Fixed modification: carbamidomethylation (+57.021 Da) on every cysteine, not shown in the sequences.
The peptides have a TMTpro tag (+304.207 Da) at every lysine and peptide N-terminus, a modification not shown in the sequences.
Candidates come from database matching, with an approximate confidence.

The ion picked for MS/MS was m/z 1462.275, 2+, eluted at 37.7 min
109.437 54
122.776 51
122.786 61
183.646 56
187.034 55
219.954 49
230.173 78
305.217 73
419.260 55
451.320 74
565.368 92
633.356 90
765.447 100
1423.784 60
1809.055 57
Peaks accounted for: 451.320 y1 | 565.368 y2 | 765.447 y4 | 419.260 b1 | 633.356 b3 | 1423.784 b7 | 305.217 whole tag
Top candidate: NVDKNDEAEYVCIAENK
Confidence: high
Mods: only the fixed ones | Formula: C107[13C]21H206N26[15N]6O42S | Intensity explained: 54% | Bond coverage: 6 of 16 | Protein match: Neural cell adhesion molecule 1 (Ncam1, P13595) | Location: 277-293 | Organism: Mus musculus | Residues the ladder does not order: V2-D3, K4-E7, A8-I13, A14-E15

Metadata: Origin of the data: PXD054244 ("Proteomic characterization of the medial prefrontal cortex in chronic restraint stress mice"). Species: Mus musculus. Recorded for this sample: material: medial prefrontal cortex. Peptides were generated by digestion with trypsin. Data were collected on Orbitrap Fusion Lumos.